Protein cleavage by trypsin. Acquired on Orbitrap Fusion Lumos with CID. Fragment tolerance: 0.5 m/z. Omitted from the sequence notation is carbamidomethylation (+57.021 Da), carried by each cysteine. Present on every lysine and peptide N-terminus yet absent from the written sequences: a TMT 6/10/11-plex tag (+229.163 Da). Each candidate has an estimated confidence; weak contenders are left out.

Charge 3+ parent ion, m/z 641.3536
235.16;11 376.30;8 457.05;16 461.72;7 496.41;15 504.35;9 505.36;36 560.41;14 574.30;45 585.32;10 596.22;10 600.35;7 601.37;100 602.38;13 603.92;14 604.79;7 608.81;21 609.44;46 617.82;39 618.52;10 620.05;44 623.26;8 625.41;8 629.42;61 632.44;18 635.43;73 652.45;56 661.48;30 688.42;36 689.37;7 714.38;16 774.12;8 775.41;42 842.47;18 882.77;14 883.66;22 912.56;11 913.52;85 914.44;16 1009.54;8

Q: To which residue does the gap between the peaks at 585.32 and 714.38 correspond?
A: The interval measures 129.06 and matches glutamate (E), residue mass 129.04.

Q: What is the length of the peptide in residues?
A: It contains 14 residues.

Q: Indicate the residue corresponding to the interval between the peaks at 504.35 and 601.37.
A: Gap 97.02: proline (P), residue mass 97.05.

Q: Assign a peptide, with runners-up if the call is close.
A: QQVEQAPHSSPGAK, probability 0.99

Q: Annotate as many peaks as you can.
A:
y_1: 376.30
y_7^2: 457.05
y_8-H2O^2: 496.41
y_3: 504.35
y_8^2: 505.36
b_8^2: 574.30
b_3: 585.32
y_4: 601.37
y_4+i: 602.38
b_9-H2O^2: 608.81
b_9^2: 617.82
precursor-H2O^3: 635.43
b_10-H2O^2: 652.45
b_10^2: 661.48
y_5: 688.42
y_5+i: 689.37
b_4: 714.38
b_13^2 or y_13-H2O^2: 774.12
y_6: 775.41
b_5: 842.47
y_7: 912.56
b_6: 913.52
b_6+i: 914.44
y_8: 1009.54